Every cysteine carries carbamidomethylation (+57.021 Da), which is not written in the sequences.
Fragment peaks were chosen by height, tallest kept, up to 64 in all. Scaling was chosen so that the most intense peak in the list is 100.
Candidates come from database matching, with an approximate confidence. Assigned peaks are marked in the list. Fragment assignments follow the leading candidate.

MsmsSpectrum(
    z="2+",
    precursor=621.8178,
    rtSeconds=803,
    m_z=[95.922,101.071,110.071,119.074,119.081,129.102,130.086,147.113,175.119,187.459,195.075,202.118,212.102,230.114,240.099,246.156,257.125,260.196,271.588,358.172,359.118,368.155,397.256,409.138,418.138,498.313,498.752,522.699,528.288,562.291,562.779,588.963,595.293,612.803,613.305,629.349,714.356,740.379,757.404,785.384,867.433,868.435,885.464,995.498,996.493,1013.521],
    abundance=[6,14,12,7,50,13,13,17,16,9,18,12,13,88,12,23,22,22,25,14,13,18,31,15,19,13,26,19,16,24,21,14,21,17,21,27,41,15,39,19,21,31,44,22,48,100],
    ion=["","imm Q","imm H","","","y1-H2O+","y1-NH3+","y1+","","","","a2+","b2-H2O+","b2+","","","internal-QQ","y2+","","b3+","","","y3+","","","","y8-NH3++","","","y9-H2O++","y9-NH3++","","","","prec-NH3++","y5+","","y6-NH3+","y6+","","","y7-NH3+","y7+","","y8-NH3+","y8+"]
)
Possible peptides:
- TQQQQMTHLK (confident, 99%)
Modified residues: none
Monoisotopic mass: 1241.6187 Da
Matched intensity: 61%
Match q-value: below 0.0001
Protein: DnaJ domain-containing protein (TGME49_267430, S8EVU5)
Position in protein: 296-305
Observed mass: 1241.621 Da
Order taken from the database: T1-Q2, M6-T7

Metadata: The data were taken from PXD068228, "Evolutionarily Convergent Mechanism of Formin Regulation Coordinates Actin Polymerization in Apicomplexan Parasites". Material from Toxoplasma gondii ME49 was analysed. Experimental condition: strain: ME49; extract: in-gel tryptic digest. The proteins underwent trypsin digestion. The measurements were made on Orbitrap Eclipse.